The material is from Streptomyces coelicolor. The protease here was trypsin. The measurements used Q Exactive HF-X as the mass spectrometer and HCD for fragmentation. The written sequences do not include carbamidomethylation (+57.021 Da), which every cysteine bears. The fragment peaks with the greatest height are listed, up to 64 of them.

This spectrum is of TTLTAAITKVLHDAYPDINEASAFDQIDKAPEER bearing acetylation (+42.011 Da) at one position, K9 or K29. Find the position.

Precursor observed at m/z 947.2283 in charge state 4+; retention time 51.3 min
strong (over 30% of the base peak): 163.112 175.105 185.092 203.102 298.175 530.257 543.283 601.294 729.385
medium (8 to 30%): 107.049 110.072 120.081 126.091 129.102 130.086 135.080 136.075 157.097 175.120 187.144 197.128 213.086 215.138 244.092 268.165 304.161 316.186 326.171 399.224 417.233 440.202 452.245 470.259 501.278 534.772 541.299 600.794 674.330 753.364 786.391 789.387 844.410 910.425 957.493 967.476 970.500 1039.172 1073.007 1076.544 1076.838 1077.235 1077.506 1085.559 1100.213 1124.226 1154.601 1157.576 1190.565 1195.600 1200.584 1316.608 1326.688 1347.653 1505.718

The modification resides on K9; written in full, TTLTAAITK[Acetyl]VLHDAYPDINEASAFDQIDKAPEER. The ions y9^2 at 543.283, y6 at 729.385 and y10 at 1200.584 fit K9 and not K29.

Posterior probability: 0.99
Ions assigned: 175.120 (y1), 304.161 (y2), 530.257 (y4), 601.294 (y5), 729.385 (y6), 844.410 (y7), 957.493 (y8), 1085.559 (y9), 543.283 (y9^2), 1200.584 (y10), 600.794 (y10^2), 1347.653 (y11), 674.330 (y11^2), 1505.718 (y13), 753.364 (y13^2), 910.425 (y16^2), 1073.007 (y19^2), 1100.213 (y29^3), 1157.576 (y31^3), 203.102 (b2), 316.186 (b3), 417.233 (b4), 534.772 (y9-NH3^2), 185.092 (b2-H2O), 298.175 (b3-H2O), 399.224 (b4-H2O), 470.259 (b5-H2O), 541.299 (b6-H2O), 175.105 (a2), 187.144 (TL-CO internal), 197.128 (TL-H2O internal), 213.086 (PD internal), 215.138 (TL internal), 244.092 (NE internal), 326.171 (PDI internal), 110.072 (immonium H), 120.081 (immonium F), 126.091 (immonium K(ac)-NH3), 136.075 (immonium Y)